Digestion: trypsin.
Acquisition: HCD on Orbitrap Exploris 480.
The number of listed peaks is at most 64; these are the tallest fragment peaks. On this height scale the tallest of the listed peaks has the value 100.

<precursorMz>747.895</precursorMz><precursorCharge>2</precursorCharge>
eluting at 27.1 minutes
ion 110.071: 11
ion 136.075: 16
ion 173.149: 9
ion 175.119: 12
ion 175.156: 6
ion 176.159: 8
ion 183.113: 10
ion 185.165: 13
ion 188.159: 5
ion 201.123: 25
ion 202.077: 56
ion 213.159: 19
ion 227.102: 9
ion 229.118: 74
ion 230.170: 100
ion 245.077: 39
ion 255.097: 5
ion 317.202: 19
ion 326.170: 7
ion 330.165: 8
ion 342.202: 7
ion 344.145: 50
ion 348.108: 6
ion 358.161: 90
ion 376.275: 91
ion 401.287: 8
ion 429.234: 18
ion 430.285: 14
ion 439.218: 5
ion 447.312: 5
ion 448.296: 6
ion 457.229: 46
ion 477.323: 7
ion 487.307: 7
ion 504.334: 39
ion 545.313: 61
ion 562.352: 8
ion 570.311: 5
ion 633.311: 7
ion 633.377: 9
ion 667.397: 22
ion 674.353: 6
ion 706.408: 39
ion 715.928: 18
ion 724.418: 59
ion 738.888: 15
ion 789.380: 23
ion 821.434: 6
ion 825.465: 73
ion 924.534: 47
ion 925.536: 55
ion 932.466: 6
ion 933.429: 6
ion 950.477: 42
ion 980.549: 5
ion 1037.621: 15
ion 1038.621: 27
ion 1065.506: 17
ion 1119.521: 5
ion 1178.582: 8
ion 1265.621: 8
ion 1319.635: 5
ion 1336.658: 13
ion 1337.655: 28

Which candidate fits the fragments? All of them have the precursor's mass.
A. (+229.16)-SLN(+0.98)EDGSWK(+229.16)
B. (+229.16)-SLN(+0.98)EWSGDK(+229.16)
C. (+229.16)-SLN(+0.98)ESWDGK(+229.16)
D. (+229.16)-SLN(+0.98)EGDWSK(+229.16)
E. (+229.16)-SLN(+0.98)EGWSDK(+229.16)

Select A ((+229.16)-SLN(+0.98)EDGSWK(+229.16)).

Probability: 0.99
Ion assignments:
376.28	y1
562.35	y2
706.41	y4
821.43	y5
950.48	y6
1065.51	y7
1178.58	y8
317.20	b1
430.29	b2
545.31	b3
674.35	b4
789.38	b5
933.43	b7
1119.52	b8
932.47	y6-H2O
738.89	parent-H2O²⁺
358.16	internal-LN(+0.98)E
230.17	cleaved tag